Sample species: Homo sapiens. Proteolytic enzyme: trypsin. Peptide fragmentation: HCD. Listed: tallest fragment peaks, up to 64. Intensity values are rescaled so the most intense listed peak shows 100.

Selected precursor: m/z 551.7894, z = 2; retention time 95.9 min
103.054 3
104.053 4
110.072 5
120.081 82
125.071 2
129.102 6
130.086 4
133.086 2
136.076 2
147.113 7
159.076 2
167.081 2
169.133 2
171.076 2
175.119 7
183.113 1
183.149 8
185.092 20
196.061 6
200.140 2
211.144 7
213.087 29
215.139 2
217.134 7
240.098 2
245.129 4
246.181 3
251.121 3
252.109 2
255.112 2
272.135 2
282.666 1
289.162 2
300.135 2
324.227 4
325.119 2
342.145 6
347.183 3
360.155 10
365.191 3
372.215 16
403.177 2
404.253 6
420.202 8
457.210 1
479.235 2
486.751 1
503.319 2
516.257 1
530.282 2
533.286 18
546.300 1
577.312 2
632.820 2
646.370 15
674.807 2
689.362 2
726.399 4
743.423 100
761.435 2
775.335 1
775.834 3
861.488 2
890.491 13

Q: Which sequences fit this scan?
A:
1) DPFPLLMNR 99%

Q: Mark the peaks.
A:
743.42: y6
120.08: Imm-F
213.09: b2
185.09: a2
533.29: y4
372.22: y6(2+)
646.37: y5
890.49: y7
360.16: b3
420.20: y3
183.15: int(PL-CO)
217.13: int(PF-CO)
211.14: int(PL)
175.12: y1
342.15: b3-H2O
324.23: int(PLL)
104.05: Imm-M
245.13: int(PF)
726.40: y6-NH3
272.14: y2-NH3
403.18: y3-NH3
289.16: y2
457.21: b4
516.26: y4-NH3

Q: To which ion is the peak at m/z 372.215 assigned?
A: The peak at m/z 372.215 comes from y6(2+), that is, the last 6 residues (PLLMNR), charge 2+.

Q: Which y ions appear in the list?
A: y1, y2, y3, y4, y5, y6 and y7.